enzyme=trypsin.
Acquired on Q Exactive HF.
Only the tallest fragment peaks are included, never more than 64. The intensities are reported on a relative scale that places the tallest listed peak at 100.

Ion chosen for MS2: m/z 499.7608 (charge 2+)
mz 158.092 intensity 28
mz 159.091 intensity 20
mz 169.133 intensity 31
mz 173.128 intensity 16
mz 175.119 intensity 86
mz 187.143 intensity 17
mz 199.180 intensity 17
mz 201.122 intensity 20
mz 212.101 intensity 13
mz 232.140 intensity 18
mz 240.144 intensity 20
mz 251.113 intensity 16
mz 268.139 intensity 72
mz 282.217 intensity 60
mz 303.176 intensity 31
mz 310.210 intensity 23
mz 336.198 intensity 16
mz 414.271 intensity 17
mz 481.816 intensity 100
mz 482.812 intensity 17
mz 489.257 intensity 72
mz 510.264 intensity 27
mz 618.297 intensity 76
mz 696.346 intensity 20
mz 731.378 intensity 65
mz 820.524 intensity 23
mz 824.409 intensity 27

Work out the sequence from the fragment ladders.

Charge 2+ and m/z 499.7608 put the neutral mass of the precursor at 997.507 Da.

y ladder, starting at 19.018 for water plus a proton, read from the C-terminus:
y1 175.119: +156.101 = R
y2 232.140: +57.021 = G
y3 303.176: +71.036 = A
y4 489.257: +186.081 = W
y5 618.297: +129.040 = E
y6 731.378: +113.081 = L/I
The whole peptide (MH+) lies 267.14 above the last y ion, matching a gap (residues unknown)

For the b series, read from the N-terminus and start from a proton (1.007):
b(n) 268.139: +267.132 = a gap (residues unknown)
b(n) 510.264: +242.125 = possibly E + L/I, or K + N
b(n) 696.346: +186.082 = W
b(n) 824.409: +128.063 = possibly Q, or A + G
From the final b ion to the full peptide (MH+, water subtracted): 156.09 = R

From these steps alone: <267.132>LEWAGR. I and L are not distinguished.

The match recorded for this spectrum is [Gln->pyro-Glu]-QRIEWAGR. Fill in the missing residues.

[Gln->pyro-Glu]-QR weighs 267.133, for the gap of 267.132.
Total: 997.509 Da calculated, 997.507 Da from the precursor.

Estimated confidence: 99%
Interpreted peaks:
* 175.119 = y1
* 618.297 = y5
* 268.139 = b2
* 489.257 = y4
* 731.378 = y6
* 303.176 = y3
* 158.092 = y1-17
* 510.264 = b4
* 824.409 = b7
* 696.346 = b5
* 159.091 = imm(W)
* 240.144 = a2
* 232.140 = y2
* 251.113 = b2-17